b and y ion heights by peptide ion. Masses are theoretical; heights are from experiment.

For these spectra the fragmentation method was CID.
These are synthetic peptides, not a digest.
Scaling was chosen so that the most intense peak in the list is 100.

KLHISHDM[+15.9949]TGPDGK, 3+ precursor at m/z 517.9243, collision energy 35
147.113  1 y1
190.126  1 b3^2
204.134  24 y2
237.121  1 y5^2
242.186  3 b2
287.645  1 y6^2
319.161  1 y3
358.714  2 b6^2
361.163  2 y7^2
379.245  3 b3
416.214  9 y4
416.227  9 b7^2
418.676  1 y8^2
473.235  3 y5
487.206  4 y9^2
489.745  4 b8^2
492.329  6 b4
530.722  4 y10^2
540.269  2 b9^2
568.779  4 b10^2
574.283  4 y6
579.361  1 b5
587.264  12 y11^2
617.306  2 b11^2
655.793  36 y12^2
674.819  100 b12^2
703.330  10 b13^2
712.335  39 y13^2
716.420  3 b6
721.319  5 y7
831.447  2 b7
836.345  4 y8
973.404  1 y9
978.483  1 b8
1060.436  2 y10
1079.530  1 b9
1136.552  1 b10
1173.521  1 y11

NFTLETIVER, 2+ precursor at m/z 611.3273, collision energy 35
175.119  2 y1
262.119  37 b2
304.162  13 y2
309.184  1 y5^2
363.166  16 b3
373.706  1 y6^2
403.230  29 y3
430.248  1 y7^2
476.250  8 b4
480.772  5 y8^2
516.314  15 y4
554.306  8 y9^2
605.293  2 b5
617.362  20 y5
706.341  6 b6
746.404  58 y6
819.425  7 b7
859.488  52 y7
918.493  8 b8
960.536  100 y8
1047.536  4 b9
1107.604  1 y9

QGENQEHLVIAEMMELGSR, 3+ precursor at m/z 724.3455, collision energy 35
262.151  20 y2
281.153  1 y5^2
315.130  3 b3
319.172  56 y3
412.170  12 b7^2
412.194  12 y7^2
429.173  3 b4
432.257  45 y4
468.712  14 b8^2
476.715  2 y8^2
512.234  6 y9^2
518.246  43 b9^2
557.231  4 b5
561.299  73 y5
568.776  8 y10^2
574.788  31 b10^2
610.307  39 b11^2
618.310  9 y11^2
674.828  100 b12^2
674.852  100 y12^2
686.274  11 b6
692.340  91 y6
740.348  38 b13^2
743.381  7 y13^2
805.869  21 b14^2
823.333  67 b7
823.380  67 y7
870.390  50 b15^2
926.932  73 b16^2
928.953  10 y16^2
936.417  11 b8
952.423  66 y8
955.443  55 b17^2
993.475  8 y17^2
998.959  12 b18^2
1023.460  59 y9
1035.485  13 b9
1136.544  38 y10
1148.569  7 b10
1219.607  12 b11
1235.612  9 y11
1348.649  4 b12
1348.696  4 y12
1479.690  1 b13

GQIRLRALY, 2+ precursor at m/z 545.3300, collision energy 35
182.081  21 y1
186.087  33 b2
228.140  2 b4^2
261.655  1 y4^2
295.165  15 y2
299.171  4 b3
318.197  1 y5^2
362.732  100 b6^2
366.202  5 y3
396.248  4 y6^2
398.251  60 b7^2
452.790  23 y7^2
454.793  74 b8^2
455.272  63 b4
516.819  8 y8^2
522.303  36 y4
568.357  6 b5
635.388  56 y5
724.458  9 b6
791.489  1 y6
795.495  1 b7
904.573  2 y7
908.579  1 b8
1032.631  1 y8

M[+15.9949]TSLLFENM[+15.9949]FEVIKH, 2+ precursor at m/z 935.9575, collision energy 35
284.172  14 y2
336.122  1 b3
397.256  19 y3
449.206  6 b4
460.239  2 y7^2
496.324  22 y4
517.260  4 y8^2
562.291  14 b5
625.367  10 y5
655.316  6 y10^2
709.359  9 b6
711.858  12 y11^2
768.400  14 y12^2
772.435  16 y6
811.916  47 y13^2
838.401  10 b7
862.440  10 y14^2
919.471  21 y7
952.444  3 b8
1033.514  44 y8
1099.480  11 b9
1162.556  48 y9
1246.548  17 b10
1309.625  100 y10
1375.591  15 b11
1422.709  39 y11
1474.659  18 b12
1535.793  8 y12
1587.743  28 b13
1622.825  4 y13
1715.838  10 b14

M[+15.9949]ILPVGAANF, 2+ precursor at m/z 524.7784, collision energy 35
166.086  22 y1
261.127  22 b2
280.129  24 y2
351.166  52 y3
374.211  67 b3
422.203  3 y4
479.225  29 y5
570.332  35 b5
578.293  2 y6
627.353  7 b6
675.346  89 y7
698.391  100 b7
769.428  58 b8
788.430  8 y8
883.471  49 b9
901.514  4 y9

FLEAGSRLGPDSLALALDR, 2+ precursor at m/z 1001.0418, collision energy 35
290.146  1 y2
390.202  2 b3
403.230  2 y3
461.239  4 b4
466.253  1 b9^2
474.267  5 y4
487.269  2 y9^2
518.261  1 b5
535.796  2 y10^2
564.306  1 y11^2
572.293  2 b11^2
587.351  4 y5
605.293  1 b6
615.809  1 b12^2
658.388  6 y6
672.351  2 b13^2
698.899  4 y13^2
707.870  3 b14^2
742.415  6 y14^2
761.394  12 b7
764.412  3 b15^2
770.926  4 y15^2
771.472  7 y7
806.444  48 y16^2
856.473  3 b17^2
858.504  100 y8
874.478  5 b8
927.508  6 y18^2
931.500  4 b9
973.531  8 y9
1028.552  3 b10
1070.584  9 y10
1127.605  20 y11
1143.579  92 b11
1230.611  5 b12
1240.690  16 y12
1343.695  5 b13
1396.791  1 y13
1414.733  4 b14
1483.823  1 y14
1527.817  7 b15
1540.844  1 y15
1598.854  5 b16
1611.881  1 y16
1711.938  2 b17
1740.924  1 y17
1826.965  27 b18
1854.008  1 y18

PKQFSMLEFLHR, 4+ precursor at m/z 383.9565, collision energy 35
142.425  1 y3^3
156.593  8 y2^2
175.119  14 y1
191.448  3 y4^3
213.135  7 y3^2
226.155  7 b2
251.145  11 b4^2
272.157  19 y6^3
286.669  43 y4^2
294.661  14 b5^2
312.178  85 y2
315.837  11 y7^3
344.848  9 y8^3
351.190  29 y5^2
354.214  7 b3
360.181  11 b6^2
393.871  6 y9^3
407.732  79 y6^2
425.262  41 y3
436.557  4 y10^3
453.569  10 b11^3
473.252  100 y7^2
479.255  37 y11^3
481.244  25 b8^2
501.282  4 b4
516.768  25 y8^2
554.778  17 b9^2
572.330  35 y4
588.314  5 b5
590.303  5 y9^2
654.332  1 y10^2
679.850  1 b11^2
701.373  17 y5
718.379  1 y11^2
719.354  4 b6
814.457  5 y6
832.439  1 b7
945.497  1 y7
961.481  2 b8
1032.530  1 y8
1108.550  1 b9

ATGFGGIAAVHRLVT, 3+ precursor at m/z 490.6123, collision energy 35
173.092  4 b2
219.134  1 y2
230.114  1 b3
313.193  1 y5^2
332.218  1 y3
362.727  1 y6^2
377.182  1 b4
398.245  1 y7^2
433.764  3 y8^2
434.203  1 b5
488.319  1 y4
490.306  1 y9^2
491.759  1 b11^2
518.817  6 y10^2
547.327  11 y11^2
569.809  1 b12^2
604.309  1 b7
620.862  4 y12^2
625.378  3 y5
626.352  6 b13^2
649.372  100 y13^2
675.346  1 b8
675.886  1 b14^2
699.896  2 y14^2
724.446  1 y6
746.383  1 b9
795.484  1 y7
866.521  1 y8
979.605  1 y9
982.510  1 b11
1036.626  1 y10
1093.648  1 y11

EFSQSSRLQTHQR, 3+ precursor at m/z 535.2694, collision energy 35
175.119  2 y1
220.622  3 y3^2
271.146  4 y4^2
277.118  4 b2
303.178  6 y2
335.175  1 y5^2
364.150  2 b3
391.717  2 y6^2
411.691  1 b7^2
440.236  9 y3
468.233  2 b8^2
469.768  12 y7^2
492.209  9 b4
513.284  38 y8^2
541.284  19 y4
556.800  61 y9^2
579.241  1 b5
582.786  1 b10^2
620.829  15 y10^2
651.315  3 b11^2
664.345  100 y11^2
666.273  1 b6
669.343  7 y5
715.345  4 b12^2
737.879  4 y12^2
782.427  4 y6
822.374  1 b7
935.458  1 b8
938.528  1 y7
1025.560  1 y8
1063.517  1 b9
1164.564  1 b10